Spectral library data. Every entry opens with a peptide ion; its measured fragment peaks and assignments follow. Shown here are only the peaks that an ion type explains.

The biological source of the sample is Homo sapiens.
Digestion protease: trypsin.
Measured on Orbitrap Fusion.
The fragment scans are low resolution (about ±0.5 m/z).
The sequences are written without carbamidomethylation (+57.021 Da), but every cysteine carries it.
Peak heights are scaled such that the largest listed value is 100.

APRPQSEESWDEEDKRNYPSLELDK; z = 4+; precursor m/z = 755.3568
147.13: 34 y1+
159.08: 44 imm(W)
262.02: 36 y2+
275.49: 21 b5++
325.12: 17 b3+
374.91: 39 y3+
376.02: 14 y3+ 13C
448.04: 33 b8++
491.61: 19 b9++
504.28: 25 y4+
550.29: 27 b5+
637.32: 23 b6+
708.83: 41 y17+++
804.32: 100 y13++
868.63: 36 y14++
895.11: 26 b8+
926.22: 90 y15++
964.33: 14 y8+
982.22: 22 b9+
1062.79: 57 y17++
Estimated probability: 0.99